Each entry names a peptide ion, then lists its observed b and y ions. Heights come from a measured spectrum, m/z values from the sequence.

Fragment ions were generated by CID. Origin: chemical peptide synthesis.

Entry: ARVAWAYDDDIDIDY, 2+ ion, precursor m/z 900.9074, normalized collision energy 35
297.11[10] [y2]
327.21[2] [b3]
398.25[7] [b4]
410.19[4] [y3]
467.23[1] [b8(2+)]
524.75[1] [b9(2+)]
525.22[8] [y4]
582.26[6] [b10(2+)]
584.33[21] [b5]
638.30[8] [y5]
638.80[8] [b11(2+)]
655.37[24] [b6]
696.31[44] [b12(2+)]
752.86[42] [b13(2+)]
753.33[28] [y6]
810.37[100] [b14(2+)]
818.43[34] [b7]
865.39[3] [y14(2+)]
868.36[10] [y7]
933.46[11] [b8]
983.38[12] [y8]
1048.48[8] [b9]
1146.45[12] [y9]
1163.51[11] [b10]
1217.48[11] [y10]
1276.60[52] [b11]
1391.62[26] [b12]
1403.56[8] [y11]
1474.60[1] [y12]
1504.71[30] [b13]
1573.67[1] [y13]
1619.73[2] [b14]

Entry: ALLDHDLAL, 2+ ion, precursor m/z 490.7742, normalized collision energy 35
185.13[8] [b2]
203.14[16] [y2]
275.65[1] [b5(2+)]
298.21[2] [b3]
316.22[1] [y3]
333.17[1] [b6(2+)]
342.17[1] [y6(2+)]
389.71[2] [b7(2+)]
398.71[4] [y7(2+)]
413.24[1] [b4]
425.23[38] [b8(2+)]
431.25[2] [y4]
455.26[2] [y8(2+)]
550.30[1] [b5]
568.31[1] [y5]
665.33[6] [b6]
683.34[5] [y6]
778.41[40] [b7]
796.42[24] [y7]
849.45[100] [b8]
909.50[1] [y8]

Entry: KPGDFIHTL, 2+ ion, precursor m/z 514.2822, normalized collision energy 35
199.61[1] [b4(2+)]
226.15[11] [b2]
233.15[15] [y2]
242.15[1] [y4(2+)]
283.18[1] [b3]
370.21[9] [y3]
398.20[35] [b4]
398.21[35] [b7(2+)]
401.71[1] [y7(2+)]
448.73[100] [b8(2+)]
450.23[37] [y8(2+)]
483.29[5] [y4]
545.27[1] [b5]
630.36[3] [y5]
658.36[13] [b6]
745.39[1] [y6]
795.41[27] [b7]
802.41[14] [y7]
896.46[2] [b8]
899.46[58] [y8]

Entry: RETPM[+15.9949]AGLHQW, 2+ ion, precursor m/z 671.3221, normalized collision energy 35
205.10[2] [y1]
286.15[2] [b2]
316.15[15] [b5(2+)]
333.16[9] [y2]
356.18[1] [y6(2+)]
380.18[1] [b7(2+)]
387.20[7] [b3]
436.72[2] [b8(2+)]
470.21[17] [y3]
478.23[1] [y8(2+)]
484.25[1] [b4]
505.25[38] [b9(2+)]
528.75[2] [y9(2+)]
569.28[100] [b10(2+)]
583.30[2] [y4]
593.27[1] [y10(2+)]
631.29[18] [b5]
702.32[6] [b6]
711.36[4] [y6]
759.35[5] [b7]
858.39[1] [y7]
872.43[33] [b8]
955.45[7] [y8]
1009.49[39] [b9]
1056.49[1] [y9]
1137.55[3] [b10]
1185.54[1] [y10]

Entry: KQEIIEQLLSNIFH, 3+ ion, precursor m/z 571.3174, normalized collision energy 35
250.15[27] [b4(2+)]
257.16[3] [b2]
303.15[9] [y2]
306.69[2] [b5(2+)]
309.16[3] [y5(2+)]
365.70[8] [y6(2+)]
371.21[9] [b6(2+)]
386.20[42] [b3]
416.23[23] [y3]
422.24[10] [y7(2+)]
435.24[22] [b7(2+)]
486.27[21] [y8(2+)]
491.78[71] [b8(2+)]
499.29[16] [b4]
530.27[26] [y4]
548.32[100] [b9(2+)]
550.79[30] [y9(2+)]
591.84[21] [b10(2+)]
607.33[5] [y10(2+)]
612.37[13] [b5]
617.30[49] [y5]
648.86[12] [b11(2+)]
705.40[26] [b12(2+)]
728.40[10] [y12(2+)]
730.39[43] [y6]
741.41[15] [b6]
778.94[21] [b13(2+)]
792.43[21] [y13(2+)]
843.47[9] [y7]
869.47[13] [b7]
971.53[1] [y8]
982.56[10] [b8]
1095.64[1] [b9]

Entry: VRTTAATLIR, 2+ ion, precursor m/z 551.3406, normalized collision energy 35
175.12[24] [y1]
256.18[15] [b2]
265.16[1] [b5(2+)]
287.19[1] [y5(2+)]
288.20[3] [y2]
300.68[1] [b6(2+)]
351.20[2] [b7(2+)]
357.22[4] [b3]
373.23[1] [y7(2+)]
401.29[5] [y3]
407.74[2] [b8(2+)]
458.27[2] [b4]
464.28[1] [b9(2+)]
501.81[7] [y9(2+)]
502.33[14] [y4]
529.31[78] [b5]
573.37[18] [y5]
600.35[8] [b6]
644.41[22] [y6]
701.39[21] [b7]
745.46[29] [y7]
814.48[55] [b8]
846.50[100] [y8]
927.56[63] [b9]
1002.61[1] [y9]

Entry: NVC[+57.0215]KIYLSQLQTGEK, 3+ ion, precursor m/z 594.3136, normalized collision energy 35
214.12[8] [b2]
276.16[1] [y2]
308.17[1] [b5(2+)]
333.18[4] [y3]
338.19[1] [y6(2+)]
374.15[2] [b3]
389.70[3] [b6(2+)]
402.22[3] [y7(2+)]
434.22[13] [y4]
445.73[21] [y8(2+)]
446.24[21] [b7(2+)]
489.76[9] [b8(2+)]
502.24[7] [b4]
502.27[7] [y9(2+)]
553.79[24] [b9(2+)]
562.28[27] [y5]
583.81[2] [y10(2+)]
610.33[16] [b10(2+)]
615.33[4] [b5]
674.36[9] [b11(2+)]
675.37[32] [y6]
704.40[5] [y12(2+)]
724.88[6] [b12(2+)]
753.39[1] [b13(2+)]
778.39[9] [b6]
784.41[100] [y13(2+)]
803.43[11] [y7]
817.91[18] [b14(2+)]
833.95[1] [y14(2+)]
890.46[16] [y8]
891.48[14] [b7]
978.51[3] [b8]
1003.54[2] [y9]
1106.57[2] [b9]
1166.61[1] [y10]
1219.65[1] [b10]
1279.69[1] [y11]

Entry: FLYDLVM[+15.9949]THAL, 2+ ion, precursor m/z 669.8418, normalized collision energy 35
203.14[1] [y2]
261.16[35] [b2]
294.64[1] [y5(2+)]
340.20[8] [y3]
344.18[1] [y6(2+)]
400.72[1] [y7(2+)]
424.22[13] [b3]
441.25[22] [y4]
458.23[1] [y8(2+)]
539.25[29] [b4]
539.77[61] [y9(2+)]
568.78[10] [b9(2+)]
588.28[64] [y5]
596.31[7] [y10(2+)]
604.29[32] [b10(2+)]
652.33[48] [b5]
687.35[66] [y6]
751.40[28] [b6]
800.43[26] [y7]
898.44[15] [b7]
915.46[50] [y8]
999.49[5] [b8]
1078.52[100] [y9]
1136.54[4] [b9]
1191.61[1] [y10]
1207.58[2] [b10]

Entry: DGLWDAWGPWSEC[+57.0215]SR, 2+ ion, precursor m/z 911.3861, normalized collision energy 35
262.15[1] [y2]
286.14[2] [b3]
422.18[4] [y3]
461.20[1] [y7(2+)]
472.22[5] [b4]
551.22[6] [y4]
587.25[5] [b5]
618.27[1] [y10(2+)]
638.26[11] [y5]
658.28[14] [b6]
675.78[1] [y11(2+)]
768.82[23] [y12(2+)]
824.34[1] [y6]
825.36[3] [y13(2+)]
844.36[49] [b7]
853.87[2] [y14(2+)]
901.38[10] [b8]
921.39[30] [y7]
978.41[100] [y8]
998.44[1] [b9]
1164.49[33] [y9]
1184.52[5] [b10]
1235.53[16] [y10]
1271.55[3] [b11]
1350.55[15] [y11]
1400.59[4] [b12]
1536.63[2] [y12]
1560.62[1] [b13]
1647.65[1] [b14]